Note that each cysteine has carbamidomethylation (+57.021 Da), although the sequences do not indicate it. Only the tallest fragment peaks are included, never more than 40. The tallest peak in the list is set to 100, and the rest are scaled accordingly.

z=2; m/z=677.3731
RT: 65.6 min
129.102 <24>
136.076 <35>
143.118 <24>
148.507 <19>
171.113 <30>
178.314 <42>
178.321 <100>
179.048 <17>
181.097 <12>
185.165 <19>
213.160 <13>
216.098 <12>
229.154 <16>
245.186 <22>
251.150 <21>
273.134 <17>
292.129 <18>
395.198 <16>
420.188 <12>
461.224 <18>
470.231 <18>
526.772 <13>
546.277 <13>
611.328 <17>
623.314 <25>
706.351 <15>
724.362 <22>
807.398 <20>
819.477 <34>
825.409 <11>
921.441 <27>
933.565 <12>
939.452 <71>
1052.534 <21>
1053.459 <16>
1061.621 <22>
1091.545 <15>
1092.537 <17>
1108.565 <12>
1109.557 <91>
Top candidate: IHTAEATTNLGLL
Estimated confidence: very strong, 99%
Runners-up: none
Modifications: none
Neutral mass: 1352.732 Da
Order not fixed by the main ion series: I1-H2, T3-A6
Fragment matches:
m/z 143.118: int LG-CO
m/z 171.113: int LG
m/z 216.098: int TN
m/z 245.186: y2
m/z 251.150: b2
m/z 461.224: b9-H2O^2+
m/z 470.231: b9^2+
m/z 526.772: b10^2+
m/z 546.277: b11-H2O^2+
m/z 623.314: b6
m/z 706.351: b7-H2O
m/z 724.362: b7
m/z 807.398: b8-H2O
m/z 825.409: b8
m/z 921.441: b9-H2O
m/z 939.452: b9
m/z 1052.534: b10
m/z 1091.545: b11-H2O
m/z 1092.537: b11-NH3
m/z 1109.557: b11

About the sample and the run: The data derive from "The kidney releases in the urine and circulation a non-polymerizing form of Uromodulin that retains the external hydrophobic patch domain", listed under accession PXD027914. Taxonomy: Homo sapiens. Conditions of this sample: method: Orbitrap Fusion Lumos, chymotrypsin digest, EThcD. For digestion, chymotrypsin was used. These are HCD spectra.